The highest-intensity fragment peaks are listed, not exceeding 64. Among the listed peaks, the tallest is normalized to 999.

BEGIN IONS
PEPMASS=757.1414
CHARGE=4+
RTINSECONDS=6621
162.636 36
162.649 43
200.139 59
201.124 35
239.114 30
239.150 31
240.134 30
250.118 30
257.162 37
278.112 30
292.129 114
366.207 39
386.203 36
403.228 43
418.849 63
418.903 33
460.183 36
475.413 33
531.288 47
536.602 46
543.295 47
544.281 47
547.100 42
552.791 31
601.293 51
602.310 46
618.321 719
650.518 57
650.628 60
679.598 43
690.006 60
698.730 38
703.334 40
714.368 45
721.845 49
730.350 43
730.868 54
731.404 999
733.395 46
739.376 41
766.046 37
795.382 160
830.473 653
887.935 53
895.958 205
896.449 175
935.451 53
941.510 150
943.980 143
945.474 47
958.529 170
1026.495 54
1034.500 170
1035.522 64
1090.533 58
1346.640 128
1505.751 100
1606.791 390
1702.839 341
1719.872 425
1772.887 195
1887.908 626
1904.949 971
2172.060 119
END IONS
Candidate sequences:
1) QKHPDKEMEQLIELANYQVLSQQQK | near certain
Mods: none; Monoisotopic mass: 3024.5339 Da; Precursor mass error: +0.9 ppm; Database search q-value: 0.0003; Protein match: Sodium/calcium exchanger 1-like isoform X1 (LOC113113701, A0A6P6QQW8); Observed mass: 3024.536 Da; Residues whose order the peaks leave open: Q1-K2, H3-I12, Q23-K25
Interpreted peaks: 403.23 [y3 +QQK] | 531.29 [y4 +Q] | 618.32 [y5 +S] | 731.40 [y6 +L] | 366.21 [y6^2] | 830.47 [y7 +V] | 958.53 [y8 +Q] | 257.16 [b2 +QK] | 739.38 [b12^2] | 1606.79 [b13 +E] | 1719.87 [b14 +L] | 895.96 [b15^2 +A] | 1904.95 [b16 +N] | 690.01 [b17^3 +Y] | 386.20 [y3-NH3] | 601.29 [y5-NH3] | 941.51 [y8-NH3] | 552.79 [y9-NH3^2] | 239.15 [b2-H2O] | 240.13 [b2-NH3] | 1346.64 [b11-H2O] | 730.87 [b12-NH3^2] | 795.38 [b13-NH3^2] | 1702.84 [b14-NH3] | 1772.89 [b15-H2O] | 1887.91 [b16-NH3] | 943.98 [b16-H2O^2] | 201.12 [internal-LS] | 250.12 [internal-NY-CO] | 278.11 [internal-NY] | 292.13 [internal-YQ]

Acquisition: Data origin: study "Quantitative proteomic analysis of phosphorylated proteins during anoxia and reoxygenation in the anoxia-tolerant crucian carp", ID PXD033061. The specimen is from Carassius carassius. Experimental condition: material: brain; extract: phosphopeptides (TiO2 enrichment). Digestion: trypsin. The instrument used was Q Exactive.